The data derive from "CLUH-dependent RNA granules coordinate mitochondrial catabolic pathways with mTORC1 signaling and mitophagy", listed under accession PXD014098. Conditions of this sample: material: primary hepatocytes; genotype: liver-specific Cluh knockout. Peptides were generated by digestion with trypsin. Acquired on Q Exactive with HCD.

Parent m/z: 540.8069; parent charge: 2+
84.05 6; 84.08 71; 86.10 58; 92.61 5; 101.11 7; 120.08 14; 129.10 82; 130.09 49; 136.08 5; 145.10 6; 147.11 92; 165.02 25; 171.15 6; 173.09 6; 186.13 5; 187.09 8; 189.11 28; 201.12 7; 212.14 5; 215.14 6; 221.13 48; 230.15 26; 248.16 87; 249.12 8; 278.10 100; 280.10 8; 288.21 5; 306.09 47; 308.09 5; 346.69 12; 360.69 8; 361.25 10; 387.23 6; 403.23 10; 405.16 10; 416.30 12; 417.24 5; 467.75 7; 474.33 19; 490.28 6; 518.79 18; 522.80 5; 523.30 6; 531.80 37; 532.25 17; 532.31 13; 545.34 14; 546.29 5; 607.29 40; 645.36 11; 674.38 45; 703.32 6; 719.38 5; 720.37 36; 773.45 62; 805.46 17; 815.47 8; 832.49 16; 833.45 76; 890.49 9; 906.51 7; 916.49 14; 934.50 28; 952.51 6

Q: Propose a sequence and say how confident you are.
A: TFSRDILTK
Confidence: firm, 99%

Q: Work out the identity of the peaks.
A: 84.08 is imm. K-NH3, 86.10 is imm. L/I, 101.11 is imm. K, 120.08 is imm. F, 129.10 is y1-H2O, 130.09 is y1-NH3, 147.11 is y1, 215.14 is internal LT, 221.13 is a2, 230.15 is y2-H2O, 248.16 is y2, 249.12 is b2, 360.69 is b6 2+, 361.25 is y3, 467.75 is b8 2+, 474.33 is y4, 490.28 is y8 2+, 531.80 is parent-H2O 2+, 607.29 is b5, 720.37 is b6, 805.46 is a7, 815.47 is y7-NH3, 832.49 is y7, 833.45 is b7, 906.51 is a8, 916.49 is b8-H2O, 934.50 is b8

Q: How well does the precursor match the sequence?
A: Calculated m/z 540.8060 implies an error of +1.6 ppm.

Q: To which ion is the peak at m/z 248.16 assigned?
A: m/z 248.16 = y2; the last 2 residues (TK), charge 1+.

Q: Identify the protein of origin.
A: Prenylcysteine oxidase 1 (Pcyox1, Q9CQF9), residues 407 to 415.